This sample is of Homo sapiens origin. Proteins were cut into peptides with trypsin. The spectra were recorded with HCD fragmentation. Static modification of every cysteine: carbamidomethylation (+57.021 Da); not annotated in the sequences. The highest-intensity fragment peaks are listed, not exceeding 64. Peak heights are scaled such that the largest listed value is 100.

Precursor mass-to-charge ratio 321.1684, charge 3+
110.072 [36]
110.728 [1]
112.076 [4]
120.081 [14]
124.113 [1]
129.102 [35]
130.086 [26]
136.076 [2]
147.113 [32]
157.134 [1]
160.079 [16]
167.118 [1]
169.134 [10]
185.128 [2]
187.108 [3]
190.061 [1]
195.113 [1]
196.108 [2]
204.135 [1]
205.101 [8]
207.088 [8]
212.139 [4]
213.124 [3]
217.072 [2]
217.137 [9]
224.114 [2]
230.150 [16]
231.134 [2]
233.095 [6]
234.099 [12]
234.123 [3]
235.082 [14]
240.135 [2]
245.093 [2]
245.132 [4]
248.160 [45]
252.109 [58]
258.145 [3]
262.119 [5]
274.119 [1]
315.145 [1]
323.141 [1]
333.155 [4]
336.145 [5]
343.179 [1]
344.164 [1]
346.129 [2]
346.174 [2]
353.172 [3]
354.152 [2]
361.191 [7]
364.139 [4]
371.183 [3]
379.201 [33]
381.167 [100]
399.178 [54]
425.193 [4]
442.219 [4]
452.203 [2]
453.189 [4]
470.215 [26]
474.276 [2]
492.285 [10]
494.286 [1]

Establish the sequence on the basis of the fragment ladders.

The precursor has m/z 321.1684 and charge 3+, which gives a neutral mass of 960.483 Da.

y series, reading in from the C-terminus, initial value water plus a proton (19.018):
y1 147.113: +128.095 = K
y2 248.160: +101.047 = T
y3 379.201: +131.041 = M
y4 492.285: +113.084 = L/I
Step from the last y ion to MH+: 469.21 = a stretch of undetermined residues

From the N-terminus, the b series, with one proton (1.007) as its origin:
b2 252.109: +251.102 = perhaps H + N (order unknown)
b3 399.178: +147.069 = F
b4 470.215: +71.037 = A

Partial sequence: [251.102]FALMTK. L stands for leucine or isoleucine, which have the same mass.

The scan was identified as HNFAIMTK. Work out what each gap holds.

HN weighs 251.102, for the gap of 251.102.
Its calculated mass is 960.485 Da, and the precursor gives 960.483.

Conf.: firm, 99%
Annotated peaks:
147.113: y1
248.160: y2
379.201: y3
492.285: y4
252.109: b2
399.178: b3
470.215: b4
129.102: y1-H2O
130.086: y1-NH3
230.150: y2-H2O
231.134: y2-NH3
361.191: y3-H2O
474.276: y4-H2O
234.099: b2-H2O
235.082: b2-NH3
381.167: b3-H2O
452.203: b4-H2O
453.189: b4-NH3
224.114: a2
371.183: a3
442.219: a4
157.134: AI-CO internal
185.128: AI internal
205.101: MT-CO internal
217.137: IM-CO internal
233.095: MT internal
234.123: NF-CO internal
245.132: IM internal
262.119: NF internal
333.155: NFA internal
110.072: imm. H
120.081: imm. F